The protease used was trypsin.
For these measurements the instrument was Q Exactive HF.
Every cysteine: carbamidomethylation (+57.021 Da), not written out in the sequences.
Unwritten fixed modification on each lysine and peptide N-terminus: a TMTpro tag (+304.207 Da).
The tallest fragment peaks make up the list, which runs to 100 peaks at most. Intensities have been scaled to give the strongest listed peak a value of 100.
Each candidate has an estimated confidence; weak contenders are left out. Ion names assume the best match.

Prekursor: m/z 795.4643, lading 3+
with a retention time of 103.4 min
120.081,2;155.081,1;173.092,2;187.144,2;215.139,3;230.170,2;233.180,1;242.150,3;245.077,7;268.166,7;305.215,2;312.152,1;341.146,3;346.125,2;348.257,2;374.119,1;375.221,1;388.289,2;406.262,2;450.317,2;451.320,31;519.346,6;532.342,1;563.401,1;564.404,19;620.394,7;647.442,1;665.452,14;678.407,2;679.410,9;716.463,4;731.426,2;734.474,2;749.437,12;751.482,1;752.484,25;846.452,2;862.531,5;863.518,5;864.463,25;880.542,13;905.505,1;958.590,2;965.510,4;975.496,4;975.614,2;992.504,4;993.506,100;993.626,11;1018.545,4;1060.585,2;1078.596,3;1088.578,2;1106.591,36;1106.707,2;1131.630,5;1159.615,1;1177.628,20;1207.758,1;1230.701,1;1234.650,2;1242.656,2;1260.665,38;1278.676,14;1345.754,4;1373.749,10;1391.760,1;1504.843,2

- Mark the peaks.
  - y1, 451.320
- y2, 564.404
- y3, 665.452
- y4, 752.484
- y5, 880.542
- y6, 993.626
- y7, 1106.707
- y8, 1207.758
- b1, 406.262
- b2, 519.346
- b3, 620.394
- b4, 749.437
- b5, 864.463
- b6, 993.506
- b7, 1106.591
- b8, 1177.628
- b9, 1278.676
- b10, 1391.760
- b11, 1504.843
- y3-H2O, 647.442
- y4-H2O, 734.474
- y5-H2O, 862.531
- y5-NH3, 863.518
- y6-H2O, 975.614
- b4-H2O, 731.426
- b5-H2O, 846.452
- b6-H2O, 975.496
- b7-H2O, 1088.578
- b8-H2O, 1159.615
- b9-H2O, 1260.665
- b10-H2O, 1373.749
- a6, 965.510
- a7, 1078.596
- AT-H2O internal, 155.081
- AT internal, 173.092
- LT-CO internal, 187.144
- LT internal, 215.139
- LQ internal, 242.150
- ED internal, 245.077
- TED internal, 346.125
- EDE internal, 374.119
- intact tag, 305.215

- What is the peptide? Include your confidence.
  TLTEDEIATILQSTLK
Chance of being right: 99%

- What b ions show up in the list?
  b1, b2, b3, b4, b5, b6, b7, b8, b9, b10 and b11.

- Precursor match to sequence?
  theoretical_mz=795.4642; error=+0.2 ppm.